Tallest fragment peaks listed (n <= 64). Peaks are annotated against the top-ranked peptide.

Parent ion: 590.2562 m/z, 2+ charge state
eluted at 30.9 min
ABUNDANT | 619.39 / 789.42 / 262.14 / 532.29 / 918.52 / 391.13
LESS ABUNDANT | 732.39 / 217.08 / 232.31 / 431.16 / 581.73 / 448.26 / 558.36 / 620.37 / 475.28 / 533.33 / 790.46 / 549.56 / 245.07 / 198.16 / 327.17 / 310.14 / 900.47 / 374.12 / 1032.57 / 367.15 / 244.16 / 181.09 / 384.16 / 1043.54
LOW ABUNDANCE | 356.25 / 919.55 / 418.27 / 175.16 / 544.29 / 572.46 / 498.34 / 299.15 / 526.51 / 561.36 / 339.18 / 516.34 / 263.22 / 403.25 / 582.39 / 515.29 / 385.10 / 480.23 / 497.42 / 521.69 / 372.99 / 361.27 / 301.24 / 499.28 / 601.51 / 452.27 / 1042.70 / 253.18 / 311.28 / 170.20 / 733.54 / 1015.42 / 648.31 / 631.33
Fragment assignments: 619.39 = y7, 789.42 = y9, 262.14 = b2, 532.29 = y6, 918.52 = y10, 391.13 = b3, 732.39 = y8, 232.31 = y2, 431.16 = b4-NH3, 448.26 = b4, 620.37 = y7 isotope, 475.28 = y5, 790.46 = y9 isotope, 245.07 = b2-NH3, 900.47 = y10-H2O, 374.12 = b3-NH3, 1032.57 = y11, 244.16 = b2-H2O, 919.55 = y10 isotope, 418.27 = y4, 175.16 = y1, 544.29 = b5-NH3, 561.36 = b5, 515.29 = y6-NH3, 361.27 = y3, 733.54 = y8 isotope, 1015.42 = y11-NH3, 648.31 = b6, 631.33 = b6-NH3
Likeliest peptide: M[Oxidation]NEGLSGGGEGR, 99%
Mods: oxidation on M1
Chemical formula: C44H74N16O20S
Theoretical neutral mass: 1178.4986 Da
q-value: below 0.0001
Residues the ladder does not order: none

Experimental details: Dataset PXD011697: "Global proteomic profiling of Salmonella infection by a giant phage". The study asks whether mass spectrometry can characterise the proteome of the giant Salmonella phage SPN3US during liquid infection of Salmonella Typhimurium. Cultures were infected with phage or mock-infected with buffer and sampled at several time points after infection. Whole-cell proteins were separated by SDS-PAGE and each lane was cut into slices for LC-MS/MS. Sample conditions: organism: Salmonella enterica serovar Typhimurium; material: cells; medium: M9CA medium with glucose. Enzyme used for proteolysis: trypsin. What were the spectra measured on? Orbitrap Fusion Lumos. The fragment scans are low resolution (about ±0.5 m/z).